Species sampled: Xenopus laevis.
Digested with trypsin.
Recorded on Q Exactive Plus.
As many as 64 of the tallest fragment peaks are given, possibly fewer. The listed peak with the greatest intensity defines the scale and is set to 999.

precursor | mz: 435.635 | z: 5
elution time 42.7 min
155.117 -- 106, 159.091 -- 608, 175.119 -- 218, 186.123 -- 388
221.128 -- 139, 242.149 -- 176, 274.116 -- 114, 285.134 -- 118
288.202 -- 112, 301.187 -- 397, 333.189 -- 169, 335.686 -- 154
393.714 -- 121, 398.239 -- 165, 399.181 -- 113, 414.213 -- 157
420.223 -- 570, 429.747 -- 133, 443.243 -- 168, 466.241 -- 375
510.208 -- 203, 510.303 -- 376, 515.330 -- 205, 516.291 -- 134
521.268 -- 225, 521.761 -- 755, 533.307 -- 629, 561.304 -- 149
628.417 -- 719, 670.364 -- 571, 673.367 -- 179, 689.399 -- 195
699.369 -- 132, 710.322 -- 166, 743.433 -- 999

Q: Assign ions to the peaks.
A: 333.189 -> y2+ +WK | 420.223 -> y3+ +S | 533.307 -> y4+ +I | 670.364 -> y5+ +H | 335.686 -> y5++ | 466.241 -> y7++ +NF | 301.187 -> b3+ +KTA | 398.239 -> b4+ +P | 561.304 -> b5+ +Y | 689.399 -> b6+ +K | 521.268 -> y8-H2O++ | 521.761 -> y8-NH3++ | 393.714 -> b7-NH3++ | 443.243 -> b8-NH3++ | 274.116 -> SW internal | 285.134 -> FH internal | 159.091 -> immonium W

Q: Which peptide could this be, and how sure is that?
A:
1) KTAPYKNVNVQNFHISWK | very high, 99%